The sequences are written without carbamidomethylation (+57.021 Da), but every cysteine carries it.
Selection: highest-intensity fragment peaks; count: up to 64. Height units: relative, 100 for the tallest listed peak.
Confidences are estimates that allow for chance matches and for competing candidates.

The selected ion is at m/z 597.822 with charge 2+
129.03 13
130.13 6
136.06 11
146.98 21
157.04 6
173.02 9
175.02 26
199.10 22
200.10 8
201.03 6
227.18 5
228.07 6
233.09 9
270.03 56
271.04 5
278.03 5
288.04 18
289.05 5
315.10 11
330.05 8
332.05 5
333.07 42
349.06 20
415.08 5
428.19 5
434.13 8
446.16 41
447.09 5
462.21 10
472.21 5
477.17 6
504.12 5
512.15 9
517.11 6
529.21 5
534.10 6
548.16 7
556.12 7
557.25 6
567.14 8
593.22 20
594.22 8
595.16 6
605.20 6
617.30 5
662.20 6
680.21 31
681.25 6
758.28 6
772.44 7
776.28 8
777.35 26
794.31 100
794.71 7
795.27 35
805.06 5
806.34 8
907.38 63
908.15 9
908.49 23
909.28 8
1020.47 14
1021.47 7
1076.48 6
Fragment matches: 333.07 y(3); 446.16 y(4); 593.22 y(5); 680.21 y(6); 794.31 y(7); 907.38 y(8); 1020.47 y(9); 175.02 b(2); 288.04 b(3); 129.03 y(1)-H2O; 315.10 y(3)-H2O; 428.19 y(4)-H2O; 662.20 y(6)-H2O; 776.28 y(7)-H2O; 777.35 y(7)-NH3; 157.04 b(2)-H2O; 270.03 b(3)-H2O; 146.98 y(1) or a(2); 447.09 y(4) 13C; 594.22 y(5) 13C; 681.25 y(6) 13C; 1021.47 y(9) 13C
Peptide matches:
- SSLLNSFIGEK, confident, 99%
Mods: none
Molecular formula: C53H87N13O18
Calculated monoisotopic mass: 1193.6292 Da
Backbone bonds with an ion: 7 of 10
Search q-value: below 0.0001
Neutral mass: 1193.629 Da
Order not shown by the fragments: G9-K11

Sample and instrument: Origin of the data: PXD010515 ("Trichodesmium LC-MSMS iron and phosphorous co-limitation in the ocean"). Taxonomy: Trichodesmium erythraeum IMS101. Proteins were cut into peptides with trypsin. What were the spectra measured on? Orbitrap Fusion. Fragment m/z values are accurate only to about 0.5.